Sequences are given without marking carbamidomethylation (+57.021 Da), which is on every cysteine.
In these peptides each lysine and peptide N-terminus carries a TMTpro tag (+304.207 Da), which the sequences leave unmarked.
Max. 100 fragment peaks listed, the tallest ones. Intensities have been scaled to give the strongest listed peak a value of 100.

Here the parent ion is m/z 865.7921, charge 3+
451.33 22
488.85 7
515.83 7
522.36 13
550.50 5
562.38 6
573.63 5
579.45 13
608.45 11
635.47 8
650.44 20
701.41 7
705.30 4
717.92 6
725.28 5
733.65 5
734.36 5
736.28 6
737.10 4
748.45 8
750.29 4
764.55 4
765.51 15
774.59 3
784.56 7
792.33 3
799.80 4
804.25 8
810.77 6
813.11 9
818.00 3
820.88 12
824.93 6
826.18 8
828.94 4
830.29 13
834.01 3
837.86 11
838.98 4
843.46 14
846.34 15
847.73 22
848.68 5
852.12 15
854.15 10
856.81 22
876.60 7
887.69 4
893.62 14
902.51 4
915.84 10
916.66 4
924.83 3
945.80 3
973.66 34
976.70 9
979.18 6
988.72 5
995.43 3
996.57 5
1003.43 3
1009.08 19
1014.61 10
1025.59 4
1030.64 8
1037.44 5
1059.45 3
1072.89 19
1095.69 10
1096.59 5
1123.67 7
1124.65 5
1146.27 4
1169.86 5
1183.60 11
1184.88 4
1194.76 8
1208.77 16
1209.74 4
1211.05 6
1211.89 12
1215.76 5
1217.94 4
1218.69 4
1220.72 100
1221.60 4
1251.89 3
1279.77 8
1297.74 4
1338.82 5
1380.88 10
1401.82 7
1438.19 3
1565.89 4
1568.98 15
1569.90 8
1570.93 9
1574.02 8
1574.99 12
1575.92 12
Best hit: GETLSIAFAGEGQHQDAGAK (prob. 0.99)
Formula: C100[13C]14H181N27[15N]4O37; Theoretical neutral mass: 2594.3586 Da; Error: -1.6 ppm; Share of listed intensity explained: 35%; Bonds covered: 13 of 19; Protein match: Fe-S cluster assembly protein SufB (sufB, A0A5P2AX96); Location: 317-336; Precursor neutral mass: 2594.354 Da; Order not fixed by the main ion series: G1-S5, G10-E11, G12-Q13
Marked peaks: 451.33 (y1) | 515.83 (y7²⁺) | 522.36 (y2) | 579.45 (y3) | 608.45 (y9²⁺) | 650.44 (y4) | 701.41 (y11²⁺) | 748.45 (y5-NH3) | 765.51 (y5) | 846.34 (y14²⁺) | 852.12 (b14²⁺) | 893.62 (y6) | 902.51 (y15²⁺) | 915.84 (b15²⁺) | 973.66 (b16²⁺) | 976.70 (b7) | 1009.08 (b17²⁺) | 1030.64 (y7) | 1072.89 (b19²⁺) | 1095.69 (a8) | 1123.67 (b8) | 1124.65 (b8 13C) | 1194.76 (b9) | 1215.76 (y9) | 1380.88 (b11) | 1401.82 (y11) | 1565.89 (b13)

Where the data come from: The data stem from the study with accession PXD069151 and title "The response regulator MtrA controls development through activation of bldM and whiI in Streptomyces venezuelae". Taxon: Streptomyces venezuelae. Experimental condition: strain: NRRL B-65442; material: mycelium from agar colonies; time: 5 days; mixed channels: wild type and mtrA deletion, each on MYM agar and R2YE agar; genome: NZ_CP018074.1. The peptides result from digestion with trypsin. Instrument = Orbitrap Eclipse; fragmentation = CID. The fragment scans are low resolution (about ±0.5 m/z).